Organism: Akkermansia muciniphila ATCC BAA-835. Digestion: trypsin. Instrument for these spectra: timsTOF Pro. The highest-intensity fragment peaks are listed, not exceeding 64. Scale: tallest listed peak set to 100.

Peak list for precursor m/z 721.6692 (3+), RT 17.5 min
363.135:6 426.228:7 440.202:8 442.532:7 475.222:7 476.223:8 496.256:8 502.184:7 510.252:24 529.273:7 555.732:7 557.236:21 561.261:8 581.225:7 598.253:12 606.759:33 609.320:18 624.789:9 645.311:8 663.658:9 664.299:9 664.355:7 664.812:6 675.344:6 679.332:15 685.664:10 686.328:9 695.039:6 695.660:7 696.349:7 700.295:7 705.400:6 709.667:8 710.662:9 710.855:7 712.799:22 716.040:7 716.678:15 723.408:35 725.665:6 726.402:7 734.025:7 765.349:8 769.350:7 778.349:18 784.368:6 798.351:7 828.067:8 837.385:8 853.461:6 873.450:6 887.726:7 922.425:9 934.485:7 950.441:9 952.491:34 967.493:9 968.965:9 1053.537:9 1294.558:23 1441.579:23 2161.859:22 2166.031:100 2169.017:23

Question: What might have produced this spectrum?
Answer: {"YYHTVTANC[Carbamidomethyl]TTELVDTFK": "firm, 99%"}

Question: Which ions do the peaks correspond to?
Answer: 426.228 (y7(2+)), 510.252 (y4), 555.732 (b9(2+)), 609.320 (y5), 664.299 (b5), 765.349 (b6), 934.485 (y8-18), 952.491 (y8), 1053.537 (y9)